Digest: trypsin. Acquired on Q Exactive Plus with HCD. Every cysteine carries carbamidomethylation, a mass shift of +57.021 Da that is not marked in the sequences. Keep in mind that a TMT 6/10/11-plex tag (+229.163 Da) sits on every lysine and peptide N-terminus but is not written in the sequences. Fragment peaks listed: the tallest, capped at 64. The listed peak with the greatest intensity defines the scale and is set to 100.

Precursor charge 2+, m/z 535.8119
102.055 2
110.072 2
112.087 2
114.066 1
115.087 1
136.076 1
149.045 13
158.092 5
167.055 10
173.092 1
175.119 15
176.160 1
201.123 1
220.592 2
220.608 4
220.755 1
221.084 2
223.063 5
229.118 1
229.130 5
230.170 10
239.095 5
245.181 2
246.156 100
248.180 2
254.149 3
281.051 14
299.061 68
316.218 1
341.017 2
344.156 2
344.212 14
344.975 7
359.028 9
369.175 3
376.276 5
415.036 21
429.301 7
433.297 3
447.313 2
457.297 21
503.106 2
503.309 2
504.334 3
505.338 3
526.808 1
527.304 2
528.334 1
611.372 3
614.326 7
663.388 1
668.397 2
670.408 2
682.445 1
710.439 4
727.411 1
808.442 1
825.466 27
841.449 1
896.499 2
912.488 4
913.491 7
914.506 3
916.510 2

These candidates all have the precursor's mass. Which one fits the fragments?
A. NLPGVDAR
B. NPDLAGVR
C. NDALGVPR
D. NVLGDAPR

Answer: A
Matched b and y ions stand at 10 for A, 4 for B, 4 for C and 4 for D.

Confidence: 99%
Assignments: 175.119: y1, 246.156: y2, 614.326: y6, 727.411: y7, 344.212: b1, 457.297: b2, 611.372: b4, 710.439: b5, 825.466: b6, 896.499: b7, 158.092: y1-NH3, 229.130: y2-NH3, 344.156: y3-NH3, 808.442: b6-NH3, 316.218: a1, 429.301: a2, 682.445: a5, 526.808: prec-H2O²⁺, 254.149: int(PGV), 369.175: int(PGVD), 112.087: imm R-NH3, 230.170: intact tag